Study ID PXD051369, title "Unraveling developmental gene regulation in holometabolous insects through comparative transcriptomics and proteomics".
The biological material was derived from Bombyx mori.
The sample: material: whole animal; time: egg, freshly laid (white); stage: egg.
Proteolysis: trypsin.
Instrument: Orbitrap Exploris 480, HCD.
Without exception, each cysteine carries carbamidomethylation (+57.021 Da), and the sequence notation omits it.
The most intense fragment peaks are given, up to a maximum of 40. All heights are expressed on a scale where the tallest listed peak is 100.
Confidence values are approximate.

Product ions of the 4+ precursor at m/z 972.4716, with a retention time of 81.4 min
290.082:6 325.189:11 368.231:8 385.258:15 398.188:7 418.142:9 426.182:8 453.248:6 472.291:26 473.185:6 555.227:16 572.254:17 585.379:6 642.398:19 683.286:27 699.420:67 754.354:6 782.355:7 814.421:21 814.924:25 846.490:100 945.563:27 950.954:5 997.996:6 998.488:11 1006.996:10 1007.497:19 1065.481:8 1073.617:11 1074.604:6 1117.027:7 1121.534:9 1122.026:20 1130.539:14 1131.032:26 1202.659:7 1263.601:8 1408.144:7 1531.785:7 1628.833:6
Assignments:
CE internal	290.082
PQV internal	325.189
y3-NH3	368.231
y3	385.258
CEQ internal	418.142
PPAC internal	426.182
PQVQ internal	453.248
y4	472.291
b4	473.185
b5-NH3	555.227
b5	572.254
y5	585.379
y6	642.398
b6-NH3	683.286
y7	699.420
y15++	814.421
y15++ iso1	814.924
y8	846.490
y9	945.563
b19-NH3++	1065.481
y10	1073.617
y11	1202.659
Assignment: SCPQVQAPEHSHHQLHDASLPPACEQVFGGISPLR (0.90)
Modifications: only the fixed ones
Molecular formula: C167H256N52O52S2
Cleavages seen: 12 of 34
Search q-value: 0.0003
Precursor neutral mass: 3885.857 Da